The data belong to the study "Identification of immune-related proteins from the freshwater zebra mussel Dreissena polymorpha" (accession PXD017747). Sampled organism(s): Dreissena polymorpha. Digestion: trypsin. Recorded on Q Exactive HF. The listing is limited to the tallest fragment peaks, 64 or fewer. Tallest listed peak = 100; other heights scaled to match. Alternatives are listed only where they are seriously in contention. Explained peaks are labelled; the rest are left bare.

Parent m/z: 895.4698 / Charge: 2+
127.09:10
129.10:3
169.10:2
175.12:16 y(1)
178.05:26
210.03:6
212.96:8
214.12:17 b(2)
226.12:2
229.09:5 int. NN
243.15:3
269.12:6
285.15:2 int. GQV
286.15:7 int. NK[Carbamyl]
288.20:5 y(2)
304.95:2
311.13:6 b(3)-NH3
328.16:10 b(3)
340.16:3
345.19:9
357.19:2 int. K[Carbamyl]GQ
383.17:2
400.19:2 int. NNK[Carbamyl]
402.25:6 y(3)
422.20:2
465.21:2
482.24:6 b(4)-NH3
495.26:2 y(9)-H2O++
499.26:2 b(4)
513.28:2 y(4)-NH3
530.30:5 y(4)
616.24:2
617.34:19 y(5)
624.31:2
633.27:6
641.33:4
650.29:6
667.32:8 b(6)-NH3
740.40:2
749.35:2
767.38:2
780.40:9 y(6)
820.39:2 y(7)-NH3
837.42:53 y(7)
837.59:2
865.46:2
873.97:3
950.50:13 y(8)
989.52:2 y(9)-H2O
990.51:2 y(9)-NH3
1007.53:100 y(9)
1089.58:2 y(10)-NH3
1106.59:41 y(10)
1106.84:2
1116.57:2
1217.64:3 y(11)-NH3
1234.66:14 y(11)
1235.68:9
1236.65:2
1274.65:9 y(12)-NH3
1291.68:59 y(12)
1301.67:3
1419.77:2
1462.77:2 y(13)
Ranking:
  VNNK[Carbamyl]GQVGLGYSQNIR [fairly high, 90%]
Monoisotopic mass: 1788.9231 Da | Precursor mass error: +1.1 ppm | Intensity explained: 76% | Cleavages seen: 14 of 15 | Precursor neutral mass: 1788.925 Da | Residues whose order the peaks leave open: V1-N2